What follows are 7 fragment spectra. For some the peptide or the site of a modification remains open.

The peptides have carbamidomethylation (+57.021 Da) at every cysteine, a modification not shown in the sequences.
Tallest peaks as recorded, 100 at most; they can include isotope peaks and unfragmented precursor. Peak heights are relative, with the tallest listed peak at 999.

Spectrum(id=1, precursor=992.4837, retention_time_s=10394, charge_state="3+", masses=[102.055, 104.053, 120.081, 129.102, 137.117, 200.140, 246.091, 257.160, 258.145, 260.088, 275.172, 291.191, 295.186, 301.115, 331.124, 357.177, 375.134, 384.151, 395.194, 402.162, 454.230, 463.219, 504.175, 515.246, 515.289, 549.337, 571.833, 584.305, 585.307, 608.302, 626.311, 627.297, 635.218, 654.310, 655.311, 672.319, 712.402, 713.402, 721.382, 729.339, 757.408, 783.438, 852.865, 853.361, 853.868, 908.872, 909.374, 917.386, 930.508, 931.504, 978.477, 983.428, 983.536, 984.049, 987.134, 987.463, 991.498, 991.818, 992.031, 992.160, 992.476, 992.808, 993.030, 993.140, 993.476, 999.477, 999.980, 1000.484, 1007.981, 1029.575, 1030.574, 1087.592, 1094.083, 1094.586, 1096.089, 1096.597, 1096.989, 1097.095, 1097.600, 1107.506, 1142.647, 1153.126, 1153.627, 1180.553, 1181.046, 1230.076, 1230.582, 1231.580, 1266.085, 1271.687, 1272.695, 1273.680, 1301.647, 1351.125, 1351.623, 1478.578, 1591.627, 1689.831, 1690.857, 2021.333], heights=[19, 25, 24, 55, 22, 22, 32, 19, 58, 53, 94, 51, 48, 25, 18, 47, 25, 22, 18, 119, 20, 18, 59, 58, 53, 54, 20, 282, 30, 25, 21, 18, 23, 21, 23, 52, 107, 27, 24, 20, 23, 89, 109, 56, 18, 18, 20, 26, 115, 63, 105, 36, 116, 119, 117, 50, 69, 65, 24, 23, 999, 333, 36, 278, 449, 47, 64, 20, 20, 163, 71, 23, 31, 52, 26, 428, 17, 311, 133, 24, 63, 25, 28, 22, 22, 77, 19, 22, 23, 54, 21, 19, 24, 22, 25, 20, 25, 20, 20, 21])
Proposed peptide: (+43.01)-AMEEMNGKDLEGENIEIVFAKPPDQK 0.90
Calculated monoisotopic mass: 2974.4052 Da | Bonds covered: 13 of 25 | From protein: Heterogeneous nuclear ribonucleoprotein Q (SYNCRIP, O60506)
Interpreted peaks:
immonium E 102.055
immonium M 104.053
immonium F 120.081
y1-H2O 129.102
b2 246.091
y2-H2O 257.160
y2-NH3 258.145
y2 275.172
internal-GEN 301.115
internal-ENI 357.177
b3 375.134
b4 504.175
y9^2+ 515.289
y10^2+ 571.833
y5 584.305
y5 isotope 585.307
b5 635.218
y6 712.402
y6 isotope 713.402
y7 783.438
b15^2+ 852.865
b15^2+ isotope 853.361
b15^2+ 2nd isotope 853.868
b16-NH3^2+ 908.872
b16-NH3^2+ isotope 909.374
b16^2+ 917.386
y8 930.508
y8 isotope 931.504
precursor^3+ 992.476
precursor^3+ isotope 992.808
precursor^3+ 2nd isotope 993.140
precursor^3+ 3rd isotope 993.476
y9 1029.575
y9 isotope 1030.574
b19^2+ 1096.989
y10 1142.647
y11 1271.687
y11 isotope 1272.695
b24^2+ 1351.125
b24^2+ isotope 1351.623
b14 1591.627

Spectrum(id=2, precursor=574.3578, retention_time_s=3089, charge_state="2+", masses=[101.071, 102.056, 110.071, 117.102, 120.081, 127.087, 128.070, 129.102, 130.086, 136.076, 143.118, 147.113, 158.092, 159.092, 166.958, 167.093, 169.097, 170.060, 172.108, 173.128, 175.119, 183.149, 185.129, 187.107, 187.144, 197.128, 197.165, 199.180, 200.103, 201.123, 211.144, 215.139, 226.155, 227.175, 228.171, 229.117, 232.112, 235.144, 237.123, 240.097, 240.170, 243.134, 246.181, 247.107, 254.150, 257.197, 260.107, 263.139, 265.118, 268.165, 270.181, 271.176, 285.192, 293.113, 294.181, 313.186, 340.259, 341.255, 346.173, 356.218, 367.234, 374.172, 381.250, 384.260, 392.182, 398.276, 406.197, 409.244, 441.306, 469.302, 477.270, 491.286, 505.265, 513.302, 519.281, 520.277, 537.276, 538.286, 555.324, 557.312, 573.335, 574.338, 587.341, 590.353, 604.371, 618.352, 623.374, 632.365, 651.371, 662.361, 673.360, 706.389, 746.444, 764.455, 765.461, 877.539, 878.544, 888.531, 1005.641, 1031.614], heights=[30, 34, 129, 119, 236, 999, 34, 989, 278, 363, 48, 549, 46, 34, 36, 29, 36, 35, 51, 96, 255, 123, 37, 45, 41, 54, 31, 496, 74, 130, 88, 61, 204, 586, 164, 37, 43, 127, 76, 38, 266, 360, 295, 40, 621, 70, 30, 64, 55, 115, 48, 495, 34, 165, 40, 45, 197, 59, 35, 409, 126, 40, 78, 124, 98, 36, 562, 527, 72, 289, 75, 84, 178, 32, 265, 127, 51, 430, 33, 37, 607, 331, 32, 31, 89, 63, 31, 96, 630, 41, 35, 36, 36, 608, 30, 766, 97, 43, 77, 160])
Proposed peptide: (+43.01)-VKLILEYVK 0.98
Calculated monoisotopic mass: 1146.7012 Da | Bonds covered: 8 of 8 | From protein: COP9 signalosome complex subunit 6 (COPS6, Q7L5N1)
Interpreted peaks:
immonium E 102.056
y1-H2O 129.102
y1-NH3 130.086
immonium Y 136.076
y1 147.113
y2-H2O 228.171
b4-H2O^2+ 240.170
y2 246.181
b2-NH3 254.150
b2 271.176
internal-LIL 340.259
internal-ILE 356.218
b3-NH3 367.234
internal-EYV-H2O 374.172
b3 384.260
internal-EYV 392.182
internal-LEY 406.197
y3 409.244
internal-LILE 469.302
internal-LEYV 505.265
internal-ILEY 519.281
y4-H2O 520.277
y4 538.286
y5 651.371
y6-H2O 746.444
y6 764.455
y6 isotope 765.461
y7 877.539
y7 isotope 878.544
y8 1005.641

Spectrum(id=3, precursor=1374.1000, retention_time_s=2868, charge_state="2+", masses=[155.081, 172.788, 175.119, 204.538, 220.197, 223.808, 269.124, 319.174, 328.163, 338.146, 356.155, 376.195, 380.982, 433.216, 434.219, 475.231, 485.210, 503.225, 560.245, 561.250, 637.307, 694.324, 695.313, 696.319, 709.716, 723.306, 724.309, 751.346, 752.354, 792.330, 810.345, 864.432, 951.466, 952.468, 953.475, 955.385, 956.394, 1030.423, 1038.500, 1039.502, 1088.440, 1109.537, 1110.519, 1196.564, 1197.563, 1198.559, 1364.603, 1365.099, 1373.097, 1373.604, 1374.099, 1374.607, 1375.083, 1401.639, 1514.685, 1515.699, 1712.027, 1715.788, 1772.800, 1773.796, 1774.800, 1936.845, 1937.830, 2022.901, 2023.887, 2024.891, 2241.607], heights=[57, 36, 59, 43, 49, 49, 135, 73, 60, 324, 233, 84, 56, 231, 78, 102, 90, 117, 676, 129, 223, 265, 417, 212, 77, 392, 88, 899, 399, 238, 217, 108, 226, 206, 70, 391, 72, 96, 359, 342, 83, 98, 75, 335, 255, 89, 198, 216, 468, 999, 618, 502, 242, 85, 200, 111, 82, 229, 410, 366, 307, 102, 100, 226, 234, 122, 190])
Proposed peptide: (+42.01)-GGGGSFGYSYGGGSGGGFSASSLGGGFGGGSR 0.90
Calculated monoisotopic mass: 2746.1644 Da | Bonds covered: 16 of 31 | From protein: Keratin, type I cytoskeletal 9 (KRT9, P35527)
Interpreted peaks:
y1 175.119
y3 319.174
y4 376.195
y5 433.216
y5 isotope 434.219
y7 637.307
y8 694.324
y9 751.346
y9 isotope 752.354
y10 864.432
y11 951.466
y11 isotope 952.468
y11 2nd isotope 953.475
y12 1038.500
y12 isotope 1039.502
y13 1109.537
y14 1196.564
y14 isotope 1197.563
y14 2nd isotope 1198.559
precursor^2+ 1374.099
precursor^2+ isotope 1374.607
y18 1514.685
y18 isotope 1515.699
y21 1715.788
y22 1772.800
y22 isotope 1773.796
y22 2nd isotope 1774.800
y24 2022.901

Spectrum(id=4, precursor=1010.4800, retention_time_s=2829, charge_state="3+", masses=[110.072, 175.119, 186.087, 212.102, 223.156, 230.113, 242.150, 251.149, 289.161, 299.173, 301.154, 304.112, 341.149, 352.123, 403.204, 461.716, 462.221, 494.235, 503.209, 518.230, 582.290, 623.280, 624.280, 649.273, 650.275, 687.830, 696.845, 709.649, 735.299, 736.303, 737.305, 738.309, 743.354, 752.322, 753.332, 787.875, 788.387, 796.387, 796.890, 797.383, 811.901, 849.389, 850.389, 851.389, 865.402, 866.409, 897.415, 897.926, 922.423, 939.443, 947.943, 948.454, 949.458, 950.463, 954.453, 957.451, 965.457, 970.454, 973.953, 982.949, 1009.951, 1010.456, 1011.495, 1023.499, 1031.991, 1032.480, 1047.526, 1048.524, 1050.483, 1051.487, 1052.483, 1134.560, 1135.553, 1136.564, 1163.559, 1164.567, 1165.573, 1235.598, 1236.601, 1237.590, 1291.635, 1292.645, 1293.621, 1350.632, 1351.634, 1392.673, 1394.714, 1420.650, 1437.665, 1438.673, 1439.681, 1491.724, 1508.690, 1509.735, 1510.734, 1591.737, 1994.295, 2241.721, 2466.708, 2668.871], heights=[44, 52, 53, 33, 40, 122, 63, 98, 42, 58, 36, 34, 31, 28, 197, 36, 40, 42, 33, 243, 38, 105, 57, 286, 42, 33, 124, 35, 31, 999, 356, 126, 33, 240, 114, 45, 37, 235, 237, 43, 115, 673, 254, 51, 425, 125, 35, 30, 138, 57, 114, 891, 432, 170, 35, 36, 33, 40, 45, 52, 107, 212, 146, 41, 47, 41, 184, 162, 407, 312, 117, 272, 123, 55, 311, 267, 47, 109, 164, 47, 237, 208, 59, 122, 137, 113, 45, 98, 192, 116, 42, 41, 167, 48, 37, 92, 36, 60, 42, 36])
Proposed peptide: HLNEEELGQLQTQASDTSVVLSMDNNR as its M+1 isotope 0.90
Calculated monoisotopic mass: 3027.4204 Da | Bonds covered: 24 of 26 | From protein: Keratin, type II cytoskeletal 78 (KRT78, Q8N1N4)
Interpreted peaks:
immonium H 110.072
y1 175.119
internal-GQ 186.087
internal-QT-H2O 212.102
a2 223.156
internal-QT 230.113
internal-QL 242.150
b2 251.149
y2 289.161
internal-LGQ 299.173
internal-SDT 304.112
y3 403.204
b8^2+ 461.716
b8^2+ isotope 462.221
b4 494.235
y4 518.230
b10^2+ 582.290
b5 623.280
b5 isotope 624.280
y5 649.273
y5 isotope 650.275
b12-H2O^2+ 687.830
b12^2+ 696.845
b6-NH3 735.299
y6 736.303
y6 isotope 737.305
y6 2nd isotope 738.309
b6 752.322
b6 isotope 753.332
b14-NH3^2+ 787.875
b14^2+ 796.387
b14^2+ isotope 796.890
y7 849.389
y7 isotope 850.389
y7 2nd isotope 851.389
b7 865.402
b7 isotope 866.409
b16^2+ 897.415
b8 922.423
b17^2+ 947.943
y8 948.454
y8 isotope 949.458
y8 2nd isotope 950.463
b18-NH3^2+ 982.949
b19-H2O^2+ 1031.991
b9-H2O 1032.480
y9 1047.526
y9 isotope 1048.524
b9 1050.483
b9 isotope 1051.487
b9 2nd isotope 1052.483
y10 1134.560
b10 1163.559
b10 isotope 1164.567
b10 2nd isotope 1165.573
y11 1235.598
y11 isotope 1236.601
b11 1291.635
b11 isotope 1292.645
y12 1350.632
y12 isotope 1351.634
b12 1392.673
y13-NH3 1420.650
y13 1437.665
y13 isotope 1438.673
y13 2nd isotope 1439.681
y14 1508.690

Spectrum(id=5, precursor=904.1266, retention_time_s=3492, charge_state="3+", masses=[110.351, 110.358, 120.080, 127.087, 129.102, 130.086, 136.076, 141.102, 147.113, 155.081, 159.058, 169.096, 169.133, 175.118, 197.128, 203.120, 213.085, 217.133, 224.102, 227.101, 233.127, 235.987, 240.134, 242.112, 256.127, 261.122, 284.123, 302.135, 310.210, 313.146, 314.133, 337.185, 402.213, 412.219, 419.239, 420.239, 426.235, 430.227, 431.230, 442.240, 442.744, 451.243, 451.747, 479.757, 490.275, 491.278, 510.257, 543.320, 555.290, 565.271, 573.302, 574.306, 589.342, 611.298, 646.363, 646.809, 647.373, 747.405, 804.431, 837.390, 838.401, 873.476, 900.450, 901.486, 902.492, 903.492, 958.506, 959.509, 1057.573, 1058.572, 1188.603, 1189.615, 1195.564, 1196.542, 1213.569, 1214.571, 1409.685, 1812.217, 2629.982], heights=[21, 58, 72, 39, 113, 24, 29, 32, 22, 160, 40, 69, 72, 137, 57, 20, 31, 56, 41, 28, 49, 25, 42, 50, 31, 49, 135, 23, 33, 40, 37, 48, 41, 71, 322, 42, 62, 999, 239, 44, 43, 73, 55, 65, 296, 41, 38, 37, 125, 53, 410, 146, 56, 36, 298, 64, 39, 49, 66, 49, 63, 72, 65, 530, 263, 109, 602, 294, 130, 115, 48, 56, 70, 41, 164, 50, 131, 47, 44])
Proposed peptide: PGSLAFPETPDTPVIMVGPGTGVAPFR 0.99
Calculated monoisotopic mass: 2709.3836 Da | Bonds covered: 18 of 26 | From protein: NADPH-dependent diflavin oxidoreductase 1 (NDOR1, Q9UHB4)
Interpreted peaks:
immonium F 120.080
a2 127.087
internal-AP-CO 141.102
b2 155.081
internal-AP 169.096
internal-PV-CO 169.133
y1 175.118
internal-PV 197.128
internal-PD 213.085
b3-H2O 224.102
internal-PE 227.101
b3 242.112
internal-PGT 256.127
internal-PVI 310.210
internal-TPD 314.133
b4-H2O 337.185
y3-NH3 402.213
internal-PGTGV 412.219
y3 419.239
y3 isotope 420.239
b5 426.235
y9-H2O^2+ 442.240
y9-H2O^2+ isotope 442.744
y9^2+ 451.243
y9^2+ isotope 451.747
y10^2+ 479.757
y4 490.275
y4 isotope 491.278
internal-PDTPV 510.257
b6-H2O 555.290
b6 573.302
b6 isotope 574.306
y5 589.342
y6 646.363
y7 747.405
y8 804.431
b9 900.450
y9 901.486
y9 isotope 902.492
y9 2nd isotope 903.492
y10 958.506
y10 isotope 959.509
y11 1057.573
y11 isotope 1058.572
y12 1188.603
y12 isotope 1189.615
b12-H2O 1195.564
b12 1213.569
b12 isotope 1214.571
b14 1409.685

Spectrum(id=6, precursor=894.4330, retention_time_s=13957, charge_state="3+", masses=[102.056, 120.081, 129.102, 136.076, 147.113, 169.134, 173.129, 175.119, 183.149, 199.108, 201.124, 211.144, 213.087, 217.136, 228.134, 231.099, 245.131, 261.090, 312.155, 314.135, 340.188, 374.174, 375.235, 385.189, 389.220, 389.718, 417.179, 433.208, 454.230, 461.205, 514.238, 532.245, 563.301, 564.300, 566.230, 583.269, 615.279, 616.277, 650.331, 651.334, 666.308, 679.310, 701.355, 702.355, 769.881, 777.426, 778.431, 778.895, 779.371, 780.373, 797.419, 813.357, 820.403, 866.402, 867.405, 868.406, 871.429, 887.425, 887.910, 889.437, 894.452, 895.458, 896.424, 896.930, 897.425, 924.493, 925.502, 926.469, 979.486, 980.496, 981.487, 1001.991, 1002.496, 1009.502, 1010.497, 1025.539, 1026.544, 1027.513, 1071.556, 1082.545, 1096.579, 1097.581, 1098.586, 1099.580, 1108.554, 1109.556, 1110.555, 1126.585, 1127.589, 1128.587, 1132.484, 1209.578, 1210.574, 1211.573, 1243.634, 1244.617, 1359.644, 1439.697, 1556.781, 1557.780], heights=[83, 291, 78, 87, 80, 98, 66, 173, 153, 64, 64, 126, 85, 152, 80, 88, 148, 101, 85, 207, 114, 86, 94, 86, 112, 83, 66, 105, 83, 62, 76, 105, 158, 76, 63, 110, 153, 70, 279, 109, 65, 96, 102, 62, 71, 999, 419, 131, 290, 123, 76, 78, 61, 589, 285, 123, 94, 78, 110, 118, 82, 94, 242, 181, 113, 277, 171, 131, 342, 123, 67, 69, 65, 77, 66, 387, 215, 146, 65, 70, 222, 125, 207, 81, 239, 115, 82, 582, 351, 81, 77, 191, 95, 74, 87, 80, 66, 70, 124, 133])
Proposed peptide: IMEFSAPLPLENETEISESGMTVR as its M+1 isotope 0.85
Calculated monoisotopic mass: 2679.2772 Da | Bonds covered: 12 of 23 | From protein: Centrosomal protein of 170 kDa (CEP170, Q5SW79)
Interpreted peaks:
immonium E 102.056
immonium F 120.081
y1 175.119
a2 217.136
b2 245.131
internal-PLE 340.188
b3 374.174
y3 375.235
internal-PLEN 454.230
y5 563.301
y5 isotope 564.300
internal-PLENE 583.269
y6 650.331
y6 isotope 651.334
b6 679.310
y7 779.371
y7 isotope 780.373
y8 866.402
y8 isotope 867.405
y8 2nd isotope 868.406
b8-H2O 871.429
y16-H2O^2+ 887.425
y16-NH3^2+ 887.910
y16^2+ 896.424
y16^2+ isotope 896.930
y16^2+ 2nd isotope 897.425
y9 979.486
y9 isotope 980.496
y11 1209.578
y11 isotope 1210.574
y11 2nd isotope 1211.573

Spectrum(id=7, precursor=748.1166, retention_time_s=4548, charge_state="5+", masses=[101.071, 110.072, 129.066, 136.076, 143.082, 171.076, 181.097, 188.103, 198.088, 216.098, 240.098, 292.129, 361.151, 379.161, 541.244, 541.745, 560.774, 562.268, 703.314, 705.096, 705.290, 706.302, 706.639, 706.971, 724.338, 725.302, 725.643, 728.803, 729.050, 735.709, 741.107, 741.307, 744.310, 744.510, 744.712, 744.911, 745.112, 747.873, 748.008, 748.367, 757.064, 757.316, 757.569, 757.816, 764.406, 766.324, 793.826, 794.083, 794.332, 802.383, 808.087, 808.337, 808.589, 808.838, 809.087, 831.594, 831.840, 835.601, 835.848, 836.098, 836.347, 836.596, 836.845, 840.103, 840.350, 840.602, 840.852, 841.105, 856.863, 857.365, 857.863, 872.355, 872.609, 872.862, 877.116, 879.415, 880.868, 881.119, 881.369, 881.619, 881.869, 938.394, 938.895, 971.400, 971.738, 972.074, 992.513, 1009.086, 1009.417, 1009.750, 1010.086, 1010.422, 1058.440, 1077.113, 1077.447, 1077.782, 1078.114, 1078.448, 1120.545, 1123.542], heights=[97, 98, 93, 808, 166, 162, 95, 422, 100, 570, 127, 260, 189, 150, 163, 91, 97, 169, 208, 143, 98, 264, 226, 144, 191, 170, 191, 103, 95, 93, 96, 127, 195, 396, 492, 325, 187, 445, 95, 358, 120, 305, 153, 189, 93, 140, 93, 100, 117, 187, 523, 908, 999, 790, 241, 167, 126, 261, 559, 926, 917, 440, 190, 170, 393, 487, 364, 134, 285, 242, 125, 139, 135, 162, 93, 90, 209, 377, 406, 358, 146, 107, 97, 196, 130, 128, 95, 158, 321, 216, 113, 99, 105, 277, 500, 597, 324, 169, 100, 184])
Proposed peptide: NTYQGFNGMDRDYGPGSYGGMDRDYGHGSYGGQR as its M+1 isotope 0.75; NTYQGFN(+0.98)GMDRDYGPGSYGGMDRDYGHGSYGGQR 0.15
From protein: DBIRD complex subunit ZNF326 (ZNF326, Q5BKZ1)
Interpreted peaks (top candidate):
immonium Q 101.071
immonium H 110.072
immonium Y 136.076
a2 188.103
b2-H2O 198.088
b2 216.098
b3-H2O 361.151
b3 379.161
y10^2+ 541.244
y10^2+ isotope 541.745
y20^3+ 706.302
y20^3+ isotope 706.639
y20^3+ 2nd isotope 706.971
y7 724.338
y21^3+ 725.302
y21^3+ isotope 725.643
precursor-H2O^5+ 744.310
precursor-NH3^5+ 744.510
precursor-NH3^5+ isotope 744.712
precursor-NH3^5+ 2nd isotope 744.911
precursor-NH3^5+ 3rd isotope 745.112
y16^2+ 856.863
y16^2+ isotope 857.365
y16^2+ 2nd isotope 857.863
y17^2+ 938.394
y17^2+ isotope 938.895
y28^3+ 1009.086
y28^3+ isotope 1009.417
y28^3+ 2nd isotope 1009.750
y28^3+ 3rd isotope 1010.086
y30^3+ 1077.113
y30^3+ isotope 1077.447
y30^3+ 2nd isotope 1077.782
y30^3+ 3rd isotope 1078.114

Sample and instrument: Sample source (organism): Homo sapiens. Digestion of the proteins employed trypsin. Fragmentation technique: HCD.